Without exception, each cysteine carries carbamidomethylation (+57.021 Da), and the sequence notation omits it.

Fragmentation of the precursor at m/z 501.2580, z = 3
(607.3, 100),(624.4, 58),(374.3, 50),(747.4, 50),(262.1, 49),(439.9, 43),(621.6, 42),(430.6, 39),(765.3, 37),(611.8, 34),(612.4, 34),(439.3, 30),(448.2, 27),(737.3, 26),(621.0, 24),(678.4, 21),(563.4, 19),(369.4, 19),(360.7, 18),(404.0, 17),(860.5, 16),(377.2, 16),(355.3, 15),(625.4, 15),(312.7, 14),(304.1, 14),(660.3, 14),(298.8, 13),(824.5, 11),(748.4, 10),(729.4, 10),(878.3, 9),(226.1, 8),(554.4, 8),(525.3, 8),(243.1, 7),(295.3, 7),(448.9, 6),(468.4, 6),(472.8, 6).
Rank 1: NKPQGVLSATEDSR (prob. 99%)
Modifications: none | Mass error: -0.7 ppm | Explained intensity: 61% | Bonds covered: 9 of 13 | Source protein: Uncharacterized RNA pseudouridine synthase YtzG (ytzG, O32068) | Residues: 66-79 | Organism: Bacillus subtilis | Measured neutral mass: 1500.752 Da | Termini: one end was not made by the enzyme | Stretches of unproven order: N1-K2, P3-Q4, T10-E11, S13-R14
Peak annotations:
(607.3, 100) (y_5),(624.4, 58) (b_6),(374.3, 50) (?),(747.4, 50) (?),(262.1, 49) (y_2),(439.9, 43) (y_8++),(621.6, 42) (?),(430.6, 39) (?),(765.3, 37) (y_7),(611.8, 34) (b_12-H2O++),(612.4, 34) (?),(439.3, 30) (?),(448.2, 27) (b_9++),(737.3, 26) (b_7),(621.0, 24) (b_12++),(678.4, 21) (y_6),(563.4, 19) (b_11++),(369.4, 19) (b_7++),(360.7, 18) (?),(404.0, 17) (b_8-H2O++),(860.5, 16) (?),(377.2, 16) (y_3),(355.3, 15) (?),(625.4, 15) (b_6 13C),(312.7, 14) (b_6++),(304.1, 14) (?),(660.3, 14) (y_6-H2O),(298.8, 13) (?),(824.5, 11) (b_8),(748.4, 10) (?),(729.4, 10) (?),(878.3, 9) (y_8),(226.1, 8) (?),(554.4, 8) (b_11-H2O++),(525.3, 8) (b_5),(243.1, 7) (b_2),(295.3, 7) (?),(448.9, 6) (?),(468.4, 6) (b_4),(472.8, 6) (?).

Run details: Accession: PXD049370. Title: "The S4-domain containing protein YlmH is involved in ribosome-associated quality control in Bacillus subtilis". Sample from Bacillus subtilis subsp. subtilis str. 168. The sample: strain: 168; material: cells; medium: LB; extract: anti-FLAG affinity pull-down, in-gel tryptic digest. Digestion enzyme: trypsin. Instrument used: Q Exactive Plus. Fragment m/z values are accurate only to about 0.5.